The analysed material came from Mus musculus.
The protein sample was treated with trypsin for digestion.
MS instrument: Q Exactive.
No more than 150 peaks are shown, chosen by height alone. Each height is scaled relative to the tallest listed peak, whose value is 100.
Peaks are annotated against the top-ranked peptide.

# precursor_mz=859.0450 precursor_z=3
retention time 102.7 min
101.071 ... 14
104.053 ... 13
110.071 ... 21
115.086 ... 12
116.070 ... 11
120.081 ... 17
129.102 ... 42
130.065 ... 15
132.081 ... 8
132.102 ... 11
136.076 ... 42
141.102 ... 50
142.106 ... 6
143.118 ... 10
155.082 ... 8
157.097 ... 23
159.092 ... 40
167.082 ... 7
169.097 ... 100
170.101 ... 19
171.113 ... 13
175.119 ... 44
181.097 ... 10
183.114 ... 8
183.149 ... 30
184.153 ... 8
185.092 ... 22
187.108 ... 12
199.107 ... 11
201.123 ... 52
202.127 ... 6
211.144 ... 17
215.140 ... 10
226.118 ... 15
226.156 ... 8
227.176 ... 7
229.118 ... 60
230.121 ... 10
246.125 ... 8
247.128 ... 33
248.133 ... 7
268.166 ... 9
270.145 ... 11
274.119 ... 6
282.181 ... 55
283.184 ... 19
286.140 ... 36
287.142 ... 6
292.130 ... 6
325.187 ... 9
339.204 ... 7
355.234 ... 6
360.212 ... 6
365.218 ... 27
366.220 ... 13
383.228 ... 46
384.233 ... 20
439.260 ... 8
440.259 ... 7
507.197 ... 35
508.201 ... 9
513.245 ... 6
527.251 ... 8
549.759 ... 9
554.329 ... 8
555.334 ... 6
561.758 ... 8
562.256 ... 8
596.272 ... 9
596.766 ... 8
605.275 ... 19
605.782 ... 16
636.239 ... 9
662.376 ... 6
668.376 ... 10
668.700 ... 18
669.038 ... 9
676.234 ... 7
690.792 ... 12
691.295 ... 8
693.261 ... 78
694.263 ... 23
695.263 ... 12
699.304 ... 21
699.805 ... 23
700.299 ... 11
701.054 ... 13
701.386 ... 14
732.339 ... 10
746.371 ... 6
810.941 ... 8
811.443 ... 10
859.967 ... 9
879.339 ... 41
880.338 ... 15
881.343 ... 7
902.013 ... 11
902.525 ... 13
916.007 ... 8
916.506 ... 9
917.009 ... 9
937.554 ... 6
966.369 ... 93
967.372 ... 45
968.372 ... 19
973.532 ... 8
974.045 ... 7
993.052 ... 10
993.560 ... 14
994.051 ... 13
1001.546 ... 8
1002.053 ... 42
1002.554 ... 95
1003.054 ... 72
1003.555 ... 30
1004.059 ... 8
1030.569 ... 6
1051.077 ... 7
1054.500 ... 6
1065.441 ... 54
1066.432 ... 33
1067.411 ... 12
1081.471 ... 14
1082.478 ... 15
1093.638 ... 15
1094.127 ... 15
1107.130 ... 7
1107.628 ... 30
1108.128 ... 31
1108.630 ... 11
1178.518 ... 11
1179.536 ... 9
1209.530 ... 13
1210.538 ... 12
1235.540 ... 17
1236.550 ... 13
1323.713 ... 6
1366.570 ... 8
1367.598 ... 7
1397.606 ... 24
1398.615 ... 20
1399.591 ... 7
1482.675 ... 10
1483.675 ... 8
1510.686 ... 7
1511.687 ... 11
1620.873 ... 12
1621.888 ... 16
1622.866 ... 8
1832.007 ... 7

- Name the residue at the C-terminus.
  R (arginine).

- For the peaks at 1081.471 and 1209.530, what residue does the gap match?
  The peaks are 128.059 apart, matching glutamine (Q) with residue mass 128.059.

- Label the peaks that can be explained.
  175.119 (y1) | 507.197 (y4) | 636.239 (y5) | 693.261 (y6) | 879.339 (y7) | 966.369 (y8) | 1065.441 (y9) | 1178.518 (y10) | 1235.540 (y11) | 1366.570 (y12) | 185.092 (b2) | 732.339 (b6) | 1081.471 (b8) | 1209.530 (b9) | 605.275 (b9^2) | 1397.606 (b11) | 699.304 (b11^2) | 1510.686 (b12) | 676.234 (y6-17) | 167.082 (b2-18) | 596.272 (b9-18^2) | 596.766 (b9-17^2) | 690.792 (b11-17^2) | 157.097 (a2) | 101.071 (imm(Q)) | 104.053 (imm(M)) | 136.076 (imm(Y)) | 159.092 (imm(W)) | 508.201 (y4 isotope) | 605.782 (b9^2 isotope) | 691.295 (b11-17^2 isotope) | 694.263 (y6 isotope) | 695.263 (y6 2nd isotope) | 699.805 (b11^2 isotope) | 880.338 (y7 isotope) | 881.343 (y7 2nd isotope) | 967.372 (y8 isotope) | 968.372 (y8 2nd isotope) | 1082.478 (b8 isotope) | 1210.538 (b9 isotope) | 1236.550 (y11 isotope) | 1398.615 (b11 isotope) | 1511.687 (b12 isotope)

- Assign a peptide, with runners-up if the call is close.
  SPYNNRWYQMGIVSWGEGC[Carbamidomethyl]DR 0.99

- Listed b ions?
  b2, b6, b8, b9, b11 and b12.